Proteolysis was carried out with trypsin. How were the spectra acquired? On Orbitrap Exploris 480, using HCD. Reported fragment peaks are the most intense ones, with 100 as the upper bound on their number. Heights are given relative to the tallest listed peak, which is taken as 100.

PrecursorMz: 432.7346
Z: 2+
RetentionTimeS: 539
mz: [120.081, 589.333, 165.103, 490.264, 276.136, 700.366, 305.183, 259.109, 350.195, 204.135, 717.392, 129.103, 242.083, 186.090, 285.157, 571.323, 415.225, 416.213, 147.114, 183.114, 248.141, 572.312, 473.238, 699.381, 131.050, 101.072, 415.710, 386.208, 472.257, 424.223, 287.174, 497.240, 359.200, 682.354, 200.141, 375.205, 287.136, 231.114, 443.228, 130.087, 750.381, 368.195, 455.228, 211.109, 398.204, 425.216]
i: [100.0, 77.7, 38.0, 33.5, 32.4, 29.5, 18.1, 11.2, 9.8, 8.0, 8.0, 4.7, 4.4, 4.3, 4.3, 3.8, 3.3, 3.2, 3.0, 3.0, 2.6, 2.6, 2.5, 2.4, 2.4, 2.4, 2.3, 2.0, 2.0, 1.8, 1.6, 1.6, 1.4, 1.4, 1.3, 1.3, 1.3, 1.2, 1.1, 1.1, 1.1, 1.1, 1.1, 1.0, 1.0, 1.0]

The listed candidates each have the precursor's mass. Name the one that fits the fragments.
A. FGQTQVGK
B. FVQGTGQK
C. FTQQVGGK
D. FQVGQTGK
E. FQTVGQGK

Final answer: D, FQVGQTGK. Matching b and y ions: 4 for A, 5 for B, 4 for C, 9 for D and 6 for E.

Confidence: 99%
Marked peaks: 101.072 Q immonium; 120.081 F immonium; 129.103 y1-H2O; 130.087 y1-NH3; 147.114 y1; 186.090 internal-GQ; 204.135 y2; 248.141 a2; 259.109 b2-NH3; 276.136 b2; 285.157 internal-QVG; 287.136 internal-GQT; 287.174 y3-H2O; 305.183 y3; 350.195 y7-H2O^2; 359.200 y7^2; 375.205 b3; 386.208 internal-VGQT; 416.213 y4-NH3; 424.223 prec-NH3^2; 472.257 y5-H2O; 473.238 y5-NH3; 490.264 y5; 571.323 y6-H2O; 572.312 y6-NH3; 589.333 y6; 699.381 y7-H2O; 700.366 y7-NH3; 717.392 y7